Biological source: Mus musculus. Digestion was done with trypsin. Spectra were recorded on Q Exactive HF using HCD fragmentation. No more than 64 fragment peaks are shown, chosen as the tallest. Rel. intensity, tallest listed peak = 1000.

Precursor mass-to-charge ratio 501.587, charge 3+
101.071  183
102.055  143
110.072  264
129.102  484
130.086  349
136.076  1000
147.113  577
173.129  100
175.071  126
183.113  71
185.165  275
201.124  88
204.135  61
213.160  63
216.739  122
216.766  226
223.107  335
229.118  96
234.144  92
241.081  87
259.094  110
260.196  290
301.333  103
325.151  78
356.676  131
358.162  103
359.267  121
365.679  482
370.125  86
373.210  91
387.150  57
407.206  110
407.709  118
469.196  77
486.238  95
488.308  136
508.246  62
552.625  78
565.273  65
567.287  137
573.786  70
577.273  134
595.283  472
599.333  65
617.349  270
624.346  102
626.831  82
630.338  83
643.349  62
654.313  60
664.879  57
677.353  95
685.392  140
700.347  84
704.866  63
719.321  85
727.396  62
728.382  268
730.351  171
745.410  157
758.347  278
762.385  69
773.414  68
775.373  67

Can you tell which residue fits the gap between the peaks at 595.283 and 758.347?
The distance between the peaks is 163.064, which fits the residue mass of tyrosine (Y), 163.063.

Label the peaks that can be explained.
147.11	y1
260.20	y2
359.27	y3
488.31	y4
617.35	y5
745.41	y6
373.21	y6++
626.83	y10++
407.21	b3
508.25	b4
595.28	b5
758.35	b6
129.10	y1-H2O
130.09	y1-NH3
599.33	y5-H2O
727.40	y6-H2O
728.38	y6-NH3
577.27	b5-H2O
223.11	a2
567.29	a5
730.35	a6
185.17	VI-CO internal
201.12	EV-CO internal
213.16	VI internal
229.12	EV internal
241.08	EE-H2O internal
259.09	EE internal
358.16	EEV internal
387.15	QEE internal
101.07	Imm-Q
102.06	Imm-E
136.08	Imm-Y

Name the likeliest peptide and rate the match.
#1 SYRTSYQEEVIK (0.99)

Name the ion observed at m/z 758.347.
m/z 758.347 corresponds to b6, i.e. the first 6 residues (SYRTSY), charge 1+.